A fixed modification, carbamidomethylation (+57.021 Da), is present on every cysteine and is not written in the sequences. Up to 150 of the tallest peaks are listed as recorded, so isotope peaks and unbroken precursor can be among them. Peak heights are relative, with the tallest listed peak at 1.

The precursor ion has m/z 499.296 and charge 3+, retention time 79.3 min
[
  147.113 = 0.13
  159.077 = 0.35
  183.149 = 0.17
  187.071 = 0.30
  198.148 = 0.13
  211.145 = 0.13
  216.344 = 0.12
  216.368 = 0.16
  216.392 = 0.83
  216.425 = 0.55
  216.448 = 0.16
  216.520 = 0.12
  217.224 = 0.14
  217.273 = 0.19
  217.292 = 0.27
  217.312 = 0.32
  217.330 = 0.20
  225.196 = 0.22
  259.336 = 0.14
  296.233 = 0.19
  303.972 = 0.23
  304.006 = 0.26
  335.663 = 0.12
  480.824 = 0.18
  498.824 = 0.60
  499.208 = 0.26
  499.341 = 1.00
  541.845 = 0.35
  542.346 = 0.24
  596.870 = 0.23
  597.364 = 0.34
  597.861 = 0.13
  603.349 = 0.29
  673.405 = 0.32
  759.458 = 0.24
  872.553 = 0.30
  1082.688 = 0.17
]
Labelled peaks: 541.845 y9++, 159.077 a2, 597.364 y10-NH3++, 872.553 y7, 187.071 b2, 759.458 y6, 542.346 y9++ isotope, 596.870 y10-H2O++, 1082.688 y9, 147.113 y1, 597.861 y10-NH3++ isotope
Best match: DAVQPIILEELKK (highly likely, 90%)
Calculated monoisotopic mass: 1494.8657 Da
Matched intensity: 28%
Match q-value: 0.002
From protein: Renalase (rnls, Q6DHI7)
Position in protein: 262-274
Species: Danio rerio
Residues whose order the peaks leave open: D1-A2, V3-Q4, P5-I6, L8-K12

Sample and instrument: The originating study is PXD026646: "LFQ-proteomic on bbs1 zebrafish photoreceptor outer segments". This one is from Danio rerio. Sample details: material: photoreceptor outer segments (retina); genotype: bbs1 knockout; time: adult, 5 months; extract: sucrose gradient enriched outer segments. Protease: trypsin. Note that the data were acquired on Q Exactive HF with HCD fragmentation.